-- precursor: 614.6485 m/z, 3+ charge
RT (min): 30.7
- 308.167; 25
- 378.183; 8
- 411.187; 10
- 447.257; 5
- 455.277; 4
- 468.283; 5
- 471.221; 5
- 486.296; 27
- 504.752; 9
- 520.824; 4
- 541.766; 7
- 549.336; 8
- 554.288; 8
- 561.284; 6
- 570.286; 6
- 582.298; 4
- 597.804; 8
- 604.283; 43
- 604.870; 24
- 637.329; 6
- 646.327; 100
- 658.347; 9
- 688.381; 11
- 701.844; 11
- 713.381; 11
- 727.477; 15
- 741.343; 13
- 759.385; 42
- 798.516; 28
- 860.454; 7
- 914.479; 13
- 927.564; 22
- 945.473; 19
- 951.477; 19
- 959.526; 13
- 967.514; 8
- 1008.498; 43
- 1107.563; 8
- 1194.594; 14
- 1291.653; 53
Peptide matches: {"NPIPEPSVGPLHPEC(+71.04)GK": "75%", "none of these": "25%"}
Peak assignments:
378.183  y3
411.187  int(PEPS)
504.752  y9++
554.288  y10++
597.804  y11++
604.283  y5
637.329  y12-H2O++
646.327  y12++
701.844  y13-H2O++
741.343  y6
759.385  y14++
951.477  y8
1008.498  y9
1107.563  y10
1194.594  y11
1291.653  y12

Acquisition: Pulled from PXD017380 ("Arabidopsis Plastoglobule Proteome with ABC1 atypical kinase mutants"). organism=Arabidopsis thaliana. Recorded for this sample: strain: Col-0; time: 2.5 weeks growth; medium: soil, 16 hour photoperiod. Digestion was done with trypsin. Recorded on Q Exactive.